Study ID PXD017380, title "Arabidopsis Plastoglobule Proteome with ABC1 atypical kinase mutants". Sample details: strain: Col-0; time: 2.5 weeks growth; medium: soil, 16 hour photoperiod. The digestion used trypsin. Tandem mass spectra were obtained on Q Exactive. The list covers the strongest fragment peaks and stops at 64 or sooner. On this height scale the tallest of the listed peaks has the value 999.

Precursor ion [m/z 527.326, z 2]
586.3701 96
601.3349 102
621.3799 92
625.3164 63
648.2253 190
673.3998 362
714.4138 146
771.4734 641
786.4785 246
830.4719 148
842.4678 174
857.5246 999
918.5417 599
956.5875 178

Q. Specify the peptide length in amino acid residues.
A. It contains 10 residues.

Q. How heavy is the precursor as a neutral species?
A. With 1.00728 as the proton mass, (m/z − 1.00728) × 2 = 1052.637 Da.

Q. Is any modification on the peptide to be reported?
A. No, none to report.

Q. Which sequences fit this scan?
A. PVALSIVQAR
How sure: almost certain

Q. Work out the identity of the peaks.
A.
y5: 586.3701
y6: 673.3998
y7: 786.4785
y8: 857.5246
y9: 956.5875

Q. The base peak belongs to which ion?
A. Ion: y8. m/z: 857.5246. Corresponds to the last 8 residues (ALSIVQAR), charge 1+.

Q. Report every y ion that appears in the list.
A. y5, y6, y7, y8 and y9.

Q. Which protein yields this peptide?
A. Photosystem I P700 chlorophyll a apoprotein A2 (psaB, P56767), residues 697 to 706; the same sequence is also encoded elsewhere (other genes: 2).